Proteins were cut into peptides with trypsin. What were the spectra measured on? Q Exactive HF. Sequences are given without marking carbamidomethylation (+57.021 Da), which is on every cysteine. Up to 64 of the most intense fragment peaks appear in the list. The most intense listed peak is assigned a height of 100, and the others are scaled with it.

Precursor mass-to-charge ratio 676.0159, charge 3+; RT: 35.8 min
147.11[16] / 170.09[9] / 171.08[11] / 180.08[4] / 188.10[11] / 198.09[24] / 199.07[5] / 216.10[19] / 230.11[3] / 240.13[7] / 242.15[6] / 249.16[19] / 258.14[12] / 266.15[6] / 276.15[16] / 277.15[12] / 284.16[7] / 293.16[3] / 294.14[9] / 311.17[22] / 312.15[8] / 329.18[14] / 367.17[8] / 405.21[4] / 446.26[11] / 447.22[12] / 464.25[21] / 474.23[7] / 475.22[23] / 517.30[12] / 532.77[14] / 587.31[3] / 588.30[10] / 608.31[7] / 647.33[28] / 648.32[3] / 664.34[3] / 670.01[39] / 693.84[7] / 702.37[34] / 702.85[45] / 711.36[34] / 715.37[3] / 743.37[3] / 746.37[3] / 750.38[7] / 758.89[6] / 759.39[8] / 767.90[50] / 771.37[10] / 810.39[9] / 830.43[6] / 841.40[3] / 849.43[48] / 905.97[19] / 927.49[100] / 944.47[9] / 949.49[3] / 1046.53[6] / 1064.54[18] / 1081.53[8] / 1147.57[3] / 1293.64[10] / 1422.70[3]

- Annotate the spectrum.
  147.11 -> y1 +K, 276.15 -> y2 +E, 446.26 -> y4 +GL, 517.30 -> y5 +A, 702.37 -> y7 +GQ, 830.43 -> y8 +Q, 927.49 -> y9 +P, 464.25 -> y9^2, 1064.54 -> y10 +H, 532.77 -> y10^2, 1293.64 -> y12 +TQ, 647.33 -> y12^2, 711.36 -> y13^2 +Q, 767.90 -> y14^2 +L, 849.43 -> y15^2 +Y, 905.97 -> y16^2 +I, 949.49 -> y17^2 +S, 216.10 -> b2 +QS, 329.18 -> b3 +I, 258.14 -> y2-H2O, 1046.53 -> y10-H2O, 702.85 -> y13-NH3^2, 758.89 -> y14-H2O^2, 759.39 -> y14-NH3^2, 198.09 -> b2-H2O, 199.07 -> b2-NH3, 311.17 -> b3-H2O, 312.15 -> b3-NH3, 474.23 -> b4-H2O, 475.22 -> b4-NH3, 587.31 -> b5-H2O, 588.30 -> b5-NH3, 715.37 -> b6-H2O, 944.47 -> b8-H2O, 1081.53 -> b9-H2O, 746.37 -> b13-H2O^2, 810.39 -> b15-H2O^2, 188.10 -> a2, 670.01 -> parent-H2O^3, 230.11 -> internal QT, 242.15 -> internal LQ, 249.16 -> internal IY-CO, 277.15 -> internal IY, 367.17 -> internal TQH, 405.21 -> internal YLQ

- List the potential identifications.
  QSIYLQTQHPQGQAGLEK (99%)

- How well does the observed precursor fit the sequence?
  Theory gives m/z 676.0166; the error is then -1.0 ppm.